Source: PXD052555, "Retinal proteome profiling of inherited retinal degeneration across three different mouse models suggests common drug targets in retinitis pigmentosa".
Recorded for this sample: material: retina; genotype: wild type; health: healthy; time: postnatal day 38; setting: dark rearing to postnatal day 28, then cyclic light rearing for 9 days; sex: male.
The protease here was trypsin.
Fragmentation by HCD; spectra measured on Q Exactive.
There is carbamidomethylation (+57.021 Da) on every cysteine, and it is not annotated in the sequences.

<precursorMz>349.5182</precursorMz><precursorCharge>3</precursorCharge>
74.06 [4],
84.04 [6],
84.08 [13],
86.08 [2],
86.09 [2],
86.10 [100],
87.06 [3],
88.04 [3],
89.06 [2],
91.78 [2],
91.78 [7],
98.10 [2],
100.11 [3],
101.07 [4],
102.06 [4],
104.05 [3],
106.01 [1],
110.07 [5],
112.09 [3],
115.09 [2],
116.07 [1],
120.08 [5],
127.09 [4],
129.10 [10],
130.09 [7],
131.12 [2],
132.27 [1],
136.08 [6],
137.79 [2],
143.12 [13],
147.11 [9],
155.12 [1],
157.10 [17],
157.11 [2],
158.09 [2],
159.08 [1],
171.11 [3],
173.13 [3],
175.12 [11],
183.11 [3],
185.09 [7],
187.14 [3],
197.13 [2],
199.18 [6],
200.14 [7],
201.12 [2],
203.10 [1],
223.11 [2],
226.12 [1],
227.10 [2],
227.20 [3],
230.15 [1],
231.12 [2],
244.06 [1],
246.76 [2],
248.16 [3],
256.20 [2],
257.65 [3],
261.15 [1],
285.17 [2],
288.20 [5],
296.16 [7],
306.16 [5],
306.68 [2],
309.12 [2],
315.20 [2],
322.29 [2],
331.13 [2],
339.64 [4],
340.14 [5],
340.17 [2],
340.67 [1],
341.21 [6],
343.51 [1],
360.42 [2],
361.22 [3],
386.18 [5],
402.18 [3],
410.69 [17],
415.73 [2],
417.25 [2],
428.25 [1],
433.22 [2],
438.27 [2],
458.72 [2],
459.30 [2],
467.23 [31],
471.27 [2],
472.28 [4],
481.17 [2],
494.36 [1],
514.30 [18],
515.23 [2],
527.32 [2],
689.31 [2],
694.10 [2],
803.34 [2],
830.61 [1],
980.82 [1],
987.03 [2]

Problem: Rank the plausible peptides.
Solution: IINDREMR (prob. 0.99)

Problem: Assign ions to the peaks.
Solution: 84.04 [imm. E-H2O], 86.10 [imm. L/I], 87.06 [imm. N], 88.04 [imm. D], 102.06 [imm. E], 104.05 [imm. M], 112.09 [imm. R-NH3], 157.11 [y1-H2O], 158.09 [y1-NH3], 175.12 [y1], 199.18 [a2], 296.16 [y4++], 306.16 [y2], 306.68 [b5++], 341.21 [b3], 386.18 [int NDR], 402.18 [y6-NH3++], 410.69 [y6++], 458.72 [y7-NH3++], 467.23 [y7++], 689.31 [y5-NH3], 803.34 [y6-NH3]

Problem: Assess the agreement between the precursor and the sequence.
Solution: Calculated m/z: 349.5186; error: -1.0 ppm.